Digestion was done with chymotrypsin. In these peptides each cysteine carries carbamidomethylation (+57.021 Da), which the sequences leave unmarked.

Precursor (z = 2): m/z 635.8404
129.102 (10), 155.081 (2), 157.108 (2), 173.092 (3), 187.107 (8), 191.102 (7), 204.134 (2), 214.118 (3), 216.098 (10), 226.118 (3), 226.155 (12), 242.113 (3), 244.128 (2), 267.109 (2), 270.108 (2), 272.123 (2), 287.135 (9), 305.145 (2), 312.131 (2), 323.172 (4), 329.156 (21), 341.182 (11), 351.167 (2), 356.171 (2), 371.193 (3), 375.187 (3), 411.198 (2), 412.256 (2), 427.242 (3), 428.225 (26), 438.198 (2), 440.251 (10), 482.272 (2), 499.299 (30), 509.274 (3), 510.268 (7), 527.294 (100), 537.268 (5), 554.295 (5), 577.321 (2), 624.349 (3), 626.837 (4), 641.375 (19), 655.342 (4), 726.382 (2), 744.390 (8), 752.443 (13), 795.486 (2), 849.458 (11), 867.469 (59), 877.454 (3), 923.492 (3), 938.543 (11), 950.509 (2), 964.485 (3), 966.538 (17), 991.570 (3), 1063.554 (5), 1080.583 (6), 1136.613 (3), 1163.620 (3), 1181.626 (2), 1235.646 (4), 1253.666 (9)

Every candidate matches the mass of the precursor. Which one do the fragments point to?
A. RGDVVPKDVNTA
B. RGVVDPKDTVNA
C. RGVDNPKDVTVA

Answer: A
b and y ions with a match: 12 for A, 6 for B and 2 for C.

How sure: 99%
Peak labels:
191.102: y2
305.145: y3
744.390: y7
329.156: b3
428.225: b4
527.294: b5
624.349: b6
752.443: b7
867.469: b8
966.538: b9
1080.583: b10
1181.626: b11
173.092: y2-H2O
287.135: y3-H2O
726.382: y7-H2O
312.131: b3-NH3
411.198: b4-NH3
510.268: b5-NH3
849.458: b8-H2O
1063.554: b10-NH3
1163.620: b11-H2O
499.299: a5
938.543: a9
626.837: precursor-H2O++
214.118: int(VN)
216.098: int(NT)
226.155: int(PK)
244.128: int(KD)
272.123: int(GDV)
341.182: int(PKD)
371.193: int(GDVV)
440.251: int(VPKD)
554.295: int(PKDVN)
655.342: int(PKDVNT)